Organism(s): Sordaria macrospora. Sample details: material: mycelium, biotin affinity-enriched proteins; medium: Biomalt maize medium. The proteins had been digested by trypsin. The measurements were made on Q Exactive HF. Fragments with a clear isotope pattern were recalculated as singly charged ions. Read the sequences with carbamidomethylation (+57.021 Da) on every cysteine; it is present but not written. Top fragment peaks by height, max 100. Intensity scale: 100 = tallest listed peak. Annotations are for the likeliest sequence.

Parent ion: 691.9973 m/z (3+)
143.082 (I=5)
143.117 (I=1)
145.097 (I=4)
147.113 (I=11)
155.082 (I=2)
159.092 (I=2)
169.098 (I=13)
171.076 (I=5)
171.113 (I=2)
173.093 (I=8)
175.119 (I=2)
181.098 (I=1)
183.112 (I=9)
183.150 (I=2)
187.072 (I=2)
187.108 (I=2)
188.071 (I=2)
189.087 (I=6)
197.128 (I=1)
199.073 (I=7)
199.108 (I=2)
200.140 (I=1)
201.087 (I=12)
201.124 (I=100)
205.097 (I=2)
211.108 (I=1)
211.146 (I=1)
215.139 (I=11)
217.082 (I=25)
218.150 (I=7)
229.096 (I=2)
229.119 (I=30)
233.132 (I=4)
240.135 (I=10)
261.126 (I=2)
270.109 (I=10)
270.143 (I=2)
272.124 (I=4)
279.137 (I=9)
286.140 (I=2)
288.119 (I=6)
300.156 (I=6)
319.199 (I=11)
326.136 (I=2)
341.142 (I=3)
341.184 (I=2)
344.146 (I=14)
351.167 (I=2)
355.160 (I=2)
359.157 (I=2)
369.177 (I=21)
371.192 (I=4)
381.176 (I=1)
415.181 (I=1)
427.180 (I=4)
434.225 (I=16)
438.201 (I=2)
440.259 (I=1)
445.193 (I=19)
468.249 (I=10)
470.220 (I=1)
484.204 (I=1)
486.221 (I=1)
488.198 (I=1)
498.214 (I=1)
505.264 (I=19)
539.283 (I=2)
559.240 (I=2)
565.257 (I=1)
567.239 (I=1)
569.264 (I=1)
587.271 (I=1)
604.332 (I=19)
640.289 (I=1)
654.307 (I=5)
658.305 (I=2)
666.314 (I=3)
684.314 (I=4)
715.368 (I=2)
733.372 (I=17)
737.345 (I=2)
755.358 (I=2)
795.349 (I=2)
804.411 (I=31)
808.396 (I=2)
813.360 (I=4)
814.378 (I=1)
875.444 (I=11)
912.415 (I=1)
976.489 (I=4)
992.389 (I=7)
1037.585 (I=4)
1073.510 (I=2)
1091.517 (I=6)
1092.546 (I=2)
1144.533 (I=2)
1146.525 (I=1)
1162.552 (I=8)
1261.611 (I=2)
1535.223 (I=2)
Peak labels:
201.124,a2
804.411,y8
229.119,b2
217.082,int(DT)
369.177,int(PAAE)
445.193,b4
505.264,y5
604.332,y6
733.372,y7
434.225,y4
344.146,b3
169.098,int(PA)
201.087,int(AE)
319.199,y3
147.113,y1
875.444,y9
468.249,int(PAAEV)
240.135,int(PAA)
270.109,int(ADT-H2O)
173.093,int(TA)
1162.552,y12
218.150,y2
199.073,int(DT-H2O)
300.156,int(AEV)
1091.517,y11
288.119,int(ADT)
189.087,int(DT-CO)
143.082,int(AA)
145.097,int(TA-CO)
813.360,b8
976.489,y10
684.314,b7
272.124,int(AAE)
371.192,int(AAEV)
427.180,b4-H2O
666.314,b7-H2O
171.113,int(VA)
341.184,int(TPAA)
187.072,int(AD)
286.140,int(VAD)
795.349,b8-H2O
1144.533,y12-H2O
270.143,int(TPA)
326.136,b3-H2O
359.157,int(ADTA)
1261.611,y13
715.368,y7-H2O
199.108,int(TP)
1073.510,y11-H2O
155.082,int(TA-H2O)
539.283,int(PAAEVA)
143.117,int(VA-CO)
211.108,b2-H2O
912.415,b9
415.181,int(EVAD)
200.140,y2-H2O
181.098,int(TP-H2O)
Best hit: DLDTPAAEVADTAAEVADTAK
Estimated confidence: 0.99
Mods: none | Chemical formula: C86H140N22O37 | Error: -2.4 ppm | Backbone bonds with an ion: 17 of 20 | Protein match: AMP-activated protein kinase glycogen-binding domain-containing protein (SMACR_07073, A0A8S8ZLW7) | Precursor neutral mass: 2072.970 Da | Stretches of unproven order: D1-L2, P5-A7